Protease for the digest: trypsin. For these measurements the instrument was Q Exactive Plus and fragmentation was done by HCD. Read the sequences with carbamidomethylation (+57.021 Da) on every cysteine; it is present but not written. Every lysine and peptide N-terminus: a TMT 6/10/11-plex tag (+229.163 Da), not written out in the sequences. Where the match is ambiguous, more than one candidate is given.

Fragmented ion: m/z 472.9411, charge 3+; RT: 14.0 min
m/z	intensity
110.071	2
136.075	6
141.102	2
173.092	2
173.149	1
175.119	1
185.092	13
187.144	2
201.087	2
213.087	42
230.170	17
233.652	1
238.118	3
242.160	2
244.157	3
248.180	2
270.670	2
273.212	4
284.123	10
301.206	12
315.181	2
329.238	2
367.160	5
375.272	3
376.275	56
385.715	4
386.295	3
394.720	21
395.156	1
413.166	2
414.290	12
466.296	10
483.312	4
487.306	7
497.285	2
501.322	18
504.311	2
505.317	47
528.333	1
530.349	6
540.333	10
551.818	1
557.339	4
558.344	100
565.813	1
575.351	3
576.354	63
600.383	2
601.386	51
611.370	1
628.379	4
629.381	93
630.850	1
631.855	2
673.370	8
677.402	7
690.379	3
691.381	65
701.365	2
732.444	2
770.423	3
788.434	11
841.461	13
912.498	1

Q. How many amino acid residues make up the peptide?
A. Residue count: 10.

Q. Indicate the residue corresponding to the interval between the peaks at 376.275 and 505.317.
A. Here the gap is 129.042, a match for glutamate (E) with its residue mass of 129.043.

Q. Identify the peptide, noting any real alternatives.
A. ALSGAPDAEK
ID confidence: 0.99

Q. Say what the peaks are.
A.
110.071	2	unassigned
136.075	6	unassigned
141.102	2	unassigned
173.092	2	int(AE-28)
173.149	1	unassigned
175.119	1	unassigned
185.092	13	int(PD-28)
187.144	2	unassigned
201.087	2	int(AE)
213.087	42	int(PD)
230.170	17	tag ion
233.652	1	unassigned
238.118	3	unassigned
242.160	2	unassigned
244.157	3	y2-18^2
248.180	2	unassigned
270.670	2	unassigned
273.212	4	a1
284.123	10	int(APD)
301.206	12	b1
315.181	2	unassigned
329.238	2	unassigned
367.160	5	unassigned
375.272	3	unassigned
376.275	56	y1
385.715	4	y5-18^2
386.295	3	a2
394.720	21	y5^2
395.156	1	unassigned
413.166	2	int(PDAE)
414.290	12	b2
466.296	10	unassigned
483.312	4	b3-18
487.306	7	y2-18
497.285	2	unassigned
501.322	18	b3
504.311	2	unassigned
505.317	47	y2
528.333	1	unassigned
530.349	6	a4
540.333	10	b4-18
551.818	1	unassigned
557.339	4	unassigned
558.344	100	b4
565.813	1	unassigned
575.351	3	unassigned
576.354	63	y3
600.383	2	unassigned
601.386	51	a5
611.370	1	b5-18
628.379	4	unassigned
629.381	93	b5
630.850	1	unassigned
631.855	2	unassigned
673.370	8	y4-18
677.402	7	unassigned
690.379	3	unassigned
691.381	65	y4
701.365	2	unassigned
732.444	2	unassigned
770.423	3	y5-18
788.434	11	y5
841.461	13	b7
912.498	1	b8